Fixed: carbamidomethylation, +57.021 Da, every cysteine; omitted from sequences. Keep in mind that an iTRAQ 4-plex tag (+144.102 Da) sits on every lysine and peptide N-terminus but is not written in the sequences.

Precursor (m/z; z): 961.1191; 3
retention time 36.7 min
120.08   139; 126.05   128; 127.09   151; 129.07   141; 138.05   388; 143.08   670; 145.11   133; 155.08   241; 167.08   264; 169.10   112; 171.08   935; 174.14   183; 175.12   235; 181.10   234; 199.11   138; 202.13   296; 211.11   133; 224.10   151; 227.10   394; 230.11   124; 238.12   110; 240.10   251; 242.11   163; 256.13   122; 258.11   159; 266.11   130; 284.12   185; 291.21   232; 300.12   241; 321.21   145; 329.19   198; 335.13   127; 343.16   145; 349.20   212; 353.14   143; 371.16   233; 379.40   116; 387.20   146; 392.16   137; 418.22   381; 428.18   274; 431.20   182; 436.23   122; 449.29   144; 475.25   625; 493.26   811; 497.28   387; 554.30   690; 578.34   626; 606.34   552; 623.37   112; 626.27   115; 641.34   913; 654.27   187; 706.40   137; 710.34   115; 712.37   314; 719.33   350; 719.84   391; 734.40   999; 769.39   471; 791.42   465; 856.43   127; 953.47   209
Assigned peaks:
734.40 → b6
171.08 → GP(ox) internal
641.34 → y7
493.26 → b4
554.30 → y6
143.08 → GP(ox)-CO internal
578.34 → a5
475.25 → b4-H2O
606.34 → b5
769.39 → y9
791.42 → b7
227.10 → P(ox)P(ox) internal
719.84 → y16++ isotope
497.28 → y5
418.22 → b3-H2O
719.33 → y16++
712.37 → y8
202.13 → b1
428.18 → P(ox)GEQ internal
240.10 → EQ-H2O internal
155.08 → GP internal
300.12 → P(ox)GE internal
175.12 → y1
371.16 → P(ox)P(ox)GS internal
349.20 → b2
953.47 → y11
329.19 → y3
284.12 → GP(ox)P(ox) internal
174.14 → a1
242.11 → GPS internal
258.11 → EQ internal
224.10 → GPS-H2O internal
127.09 → GP-CO internal
321.21 → a2
129.07 → GA internal
120.08 → imm(F)
199.11 → P(ox)P(ox)-CO internal
706.40 → a6
856.43 → y10
230.11 → EQ-CO internal
436.23 → b3
710.34 → y16-H2O++
169.10 → PA internal
Sequence: GFSGLQGP(ox)P(ox)GP(ox)P(ox)GSP(ox)GEQGPSGASGPAGPR
Probability: 0.65
Other candidates: nothing close
Measured neutral mass: 2880.335 Da

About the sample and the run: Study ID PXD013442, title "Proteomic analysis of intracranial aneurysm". Material from Homo sapiens was analysed. The digest was prepared with trypsin. How were the spectra acquired? On LTQ Orbitrap, using HCD.